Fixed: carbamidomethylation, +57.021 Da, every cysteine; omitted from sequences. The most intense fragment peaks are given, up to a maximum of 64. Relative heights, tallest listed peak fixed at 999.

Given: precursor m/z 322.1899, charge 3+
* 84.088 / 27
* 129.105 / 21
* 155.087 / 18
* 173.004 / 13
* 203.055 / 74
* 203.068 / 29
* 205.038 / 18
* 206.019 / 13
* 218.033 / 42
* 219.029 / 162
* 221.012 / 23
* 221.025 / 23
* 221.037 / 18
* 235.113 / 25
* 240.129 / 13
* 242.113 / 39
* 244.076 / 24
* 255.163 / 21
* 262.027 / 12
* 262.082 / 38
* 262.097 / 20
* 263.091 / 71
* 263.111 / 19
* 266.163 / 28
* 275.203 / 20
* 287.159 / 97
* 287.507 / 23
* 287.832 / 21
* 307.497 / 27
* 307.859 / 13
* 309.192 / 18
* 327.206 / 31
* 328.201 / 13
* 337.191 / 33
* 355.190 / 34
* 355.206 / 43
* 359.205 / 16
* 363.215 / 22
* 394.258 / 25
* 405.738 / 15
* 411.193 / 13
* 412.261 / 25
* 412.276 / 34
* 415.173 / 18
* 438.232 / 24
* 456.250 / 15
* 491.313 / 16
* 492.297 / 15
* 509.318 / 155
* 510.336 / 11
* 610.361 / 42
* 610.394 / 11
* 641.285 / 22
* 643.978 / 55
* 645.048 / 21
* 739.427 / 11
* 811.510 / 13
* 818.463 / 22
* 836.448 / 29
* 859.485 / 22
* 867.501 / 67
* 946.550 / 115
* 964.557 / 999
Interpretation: PGSITPHKK [99%]
Modifications: none
Theoretical neutral mass: 963.5502 Da
Precursor error: -2.4 ppm
Share of listed intensity explained: 51%
Backbone bonds with an ion: 8 of 8
Protein's organism: Helicobacter pylori
Precursor neutral mass: 963.548 Da
Fragment matches: {"y2": 275.203, "y3": 412.261, "y4": 509.318, "y4++": 255.163, "y5": 610.361, "y7++": 405.738, "y8": 867.501, "b3": 242.113, "b5": 456.250, "b8": 818.463, "y3-H2O": 394.258, "y4-NH3": 492.297, "b4-H2O": 337.191, "b5-H2O": 438.232, "precursor": 964.557}

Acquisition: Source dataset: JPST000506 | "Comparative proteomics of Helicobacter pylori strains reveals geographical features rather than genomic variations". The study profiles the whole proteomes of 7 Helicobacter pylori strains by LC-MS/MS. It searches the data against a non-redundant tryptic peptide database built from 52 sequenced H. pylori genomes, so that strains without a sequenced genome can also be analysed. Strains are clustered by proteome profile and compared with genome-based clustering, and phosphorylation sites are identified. Sample conditions: organism: Helicobacter pylori. enzyme=trypsin.